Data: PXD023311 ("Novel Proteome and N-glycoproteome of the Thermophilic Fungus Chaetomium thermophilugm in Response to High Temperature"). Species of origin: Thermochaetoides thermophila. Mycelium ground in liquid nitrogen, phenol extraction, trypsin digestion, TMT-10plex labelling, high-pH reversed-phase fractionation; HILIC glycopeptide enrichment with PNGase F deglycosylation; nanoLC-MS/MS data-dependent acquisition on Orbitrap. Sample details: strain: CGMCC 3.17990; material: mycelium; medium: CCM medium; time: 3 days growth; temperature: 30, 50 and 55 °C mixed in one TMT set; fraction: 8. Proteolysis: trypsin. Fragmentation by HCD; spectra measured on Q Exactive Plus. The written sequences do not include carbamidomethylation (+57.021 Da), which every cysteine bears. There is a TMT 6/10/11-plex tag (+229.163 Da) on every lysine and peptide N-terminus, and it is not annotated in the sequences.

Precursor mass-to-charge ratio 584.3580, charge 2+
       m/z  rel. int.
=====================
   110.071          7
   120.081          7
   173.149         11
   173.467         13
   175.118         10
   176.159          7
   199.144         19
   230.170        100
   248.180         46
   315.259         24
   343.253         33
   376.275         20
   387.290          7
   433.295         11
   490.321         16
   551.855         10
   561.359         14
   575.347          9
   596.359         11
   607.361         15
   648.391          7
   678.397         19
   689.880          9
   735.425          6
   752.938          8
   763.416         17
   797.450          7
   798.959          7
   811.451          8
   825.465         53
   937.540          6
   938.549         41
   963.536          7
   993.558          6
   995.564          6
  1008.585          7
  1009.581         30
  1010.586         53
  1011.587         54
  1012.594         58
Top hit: IAYASGK - highly likely, 95%
Mods: only the fixed ones | Molecular formula: C48[13C]8H92N10[15N]2O14 | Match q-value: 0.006 | Source protein: Putative actin cortical patch component protein (CTHT_0046070, G0S9J1) | Position in protein: 32-38 | Neutral mass: 1166.701 Da
Matched peaks: 230.170 cleaved tag; 315.259 a1; 343.253 b1; 376.275 y1; 433.295 y2; 648.391 b4; 735.425 b5; 825.465 y6